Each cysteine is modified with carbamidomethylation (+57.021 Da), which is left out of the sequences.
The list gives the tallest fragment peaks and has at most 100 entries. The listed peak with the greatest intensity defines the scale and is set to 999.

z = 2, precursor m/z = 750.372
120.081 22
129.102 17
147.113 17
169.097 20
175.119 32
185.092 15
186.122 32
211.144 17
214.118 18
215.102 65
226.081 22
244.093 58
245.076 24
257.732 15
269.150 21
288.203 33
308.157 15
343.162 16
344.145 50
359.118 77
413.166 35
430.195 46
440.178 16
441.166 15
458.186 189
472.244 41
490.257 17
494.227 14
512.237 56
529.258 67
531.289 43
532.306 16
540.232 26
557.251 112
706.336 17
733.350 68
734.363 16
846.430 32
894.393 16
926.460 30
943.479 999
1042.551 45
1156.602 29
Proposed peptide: VDENVPLSDNEIR
Probability: 99%
Lower-ranked matches: n/a
Modifications: none | Chemical formula: C62H102N18O25 | Theoretical neutral mass: 1498.7264 Da | Matched intensity: 87% | Bonds covered: 9 of 12 | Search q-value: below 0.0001 | Observed mass: 1498.729 Da | Residues whose order the peaks leave open: V1-D2, S8-D9, N10-E11
Peak identities: y1+ = 175.119; y2+ = 288.203; y4+ = 531.289; y6+ = 733.350; y7+ = 846.430; y8+ = 943.479; y8++ = 472.244; y9+ = 1042.551; y10+ = 1156.602; b2+ = 215.102; b3+ = 344.145; b4+ = 458.186; b5+ = 557.251; y8-NH3+ = 926.460; b4-H2O+ = 440.178; b4-NH3+ = 441.166; b5-NH3+ = 540.232; a4+ = 430.195; a5+ = 529.258; internal-NV-CO = 186.122; internal-PL = 211.144; internal-NV = 214.118; internal-EN-H2O = 226.081; internal-EN = 244.093; internal-DE = 245.076; internal-ENV = 343.162; internal-DEN = 359.118

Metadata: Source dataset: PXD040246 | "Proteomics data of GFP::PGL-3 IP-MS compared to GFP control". The sample is from Caenorhabditis elegans. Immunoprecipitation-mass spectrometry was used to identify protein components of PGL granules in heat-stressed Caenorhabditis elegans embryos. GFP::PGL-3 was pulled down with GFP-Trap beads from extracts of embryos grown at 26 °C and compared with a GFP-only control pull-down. Sample conditions: material: embryos; treatment: heat stress (26 °C); extract: GFP-Trap immunoprecipitation. The peptides come from proteins digested with trypsin. Setup: Orbitrap Exploris 480, HCD.